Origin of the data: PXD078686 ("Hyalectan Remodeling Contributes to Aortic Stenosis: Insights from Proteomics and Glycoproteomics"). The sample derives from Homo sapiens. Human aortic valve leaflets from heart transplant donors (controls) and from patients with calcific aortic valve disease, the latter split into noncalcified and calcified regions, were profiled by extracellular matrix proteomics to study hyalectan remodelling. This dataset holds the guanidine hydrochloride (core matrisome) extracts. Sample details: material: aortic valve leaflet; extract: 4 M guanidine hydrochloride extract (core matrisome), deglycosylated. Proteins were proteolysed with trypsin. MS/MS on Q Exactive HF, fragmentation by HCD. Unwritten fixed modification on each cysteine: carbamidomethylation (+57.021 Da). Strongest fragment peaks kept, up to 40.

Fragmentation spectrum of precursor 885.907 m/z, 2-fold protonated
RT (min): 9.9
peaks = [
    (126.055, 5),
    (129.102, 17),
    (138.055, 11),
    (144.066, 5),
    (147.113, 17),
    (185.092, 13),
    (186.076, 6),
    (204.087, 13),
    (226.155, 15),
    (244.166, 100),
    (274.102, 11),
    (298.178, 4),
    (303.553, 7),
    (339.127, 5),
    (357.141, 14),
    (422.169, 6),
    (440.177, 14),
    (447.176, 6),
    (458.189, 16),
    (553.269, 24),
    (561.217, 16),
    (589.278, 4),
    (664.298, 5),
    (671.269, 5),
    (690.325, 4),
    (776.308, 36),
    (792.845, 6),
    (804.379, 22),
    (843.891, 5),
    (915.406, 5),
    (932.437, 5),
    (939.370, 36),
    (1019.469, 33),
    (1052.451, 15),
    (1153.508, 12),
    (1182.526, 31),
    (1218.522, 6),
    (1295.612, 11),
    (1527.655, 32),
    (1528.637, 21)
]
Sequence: GDTTTLYSQGGHGHDPK [almost certain]
Theoretical neutral mass: 1769.7969 Da | Matched intensity: 61% | Order taken from the database: G1-T3, G13-D15
Interpreted peaks:
mz,ion
147.113,y1
244.166,y2
553.269,y5
690.325,y6
804.379,y8
932.437,y9
1019.469,y10
1182.526,y11
1295.612,y12
274.102,b3
589.278,b6
1218.522,b12
1527.655,b15
129.102,y1-18
226.155,y2-18
915.406,y9-17
357.141,b4-18
458.189,b5-18
447.176,internal HGHD